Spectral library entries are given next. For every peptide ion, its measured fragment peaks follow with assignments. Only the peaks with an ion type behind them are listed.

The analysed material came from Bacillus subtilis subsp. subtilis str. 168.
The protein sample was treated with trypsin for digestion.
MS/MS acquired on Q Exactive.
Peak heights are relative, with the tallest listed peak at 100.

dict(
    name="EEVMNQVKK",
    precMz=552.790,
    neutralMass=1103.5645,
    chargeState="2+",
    moz=[129.102, 747.420, 259.092, 846.488, 147.113, 616.377, 231.097, 340.151, 241.082, 130.086, 275.208, 102.055, 104.053, 358.160, 473.218, 599.352, 374.276, 243.109, 228.171, 374.213, 342.177, 502.335],
    abundance=[100, 58, 53, 49, 40, 38, 31, 28, 25, 23, 22, 20, 11, 9, 8, 7, 7, 6, 6, 5, 5, 5],
    ann=["y1-H2O", "y6", "b2", "y7", "y1", "y5", "a2", "b3-H2O", "b2-H2O", "y1-NH3", "y2", "a1", "immonium M", "b3", "int VMNQ", "y5-NH3", "y3", "int NQ", "int VK", "y6++", "int NQV", "y4"]
)
Posterior probability: 99%

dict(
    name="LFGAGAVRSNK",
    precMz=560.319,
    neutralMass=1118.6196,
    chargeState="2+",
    moz=[120.081, 859.479, 233.165, 261.160, 1006.547, 299.172, 129.102, 318.181, 446.240, 147.113, 228.134, 130.086],
    abundance=[100, 60, 43, 15, 14, 12, 12, 11, 7, 7, 3, 3],
    ann=["immonium F", "b9", "a2", "b2", "y10", "int AGAV", "y1-H2O", "b3", "b5", "y1", "int GAV", "y1-NH3"]
)
Posterior probability: 95%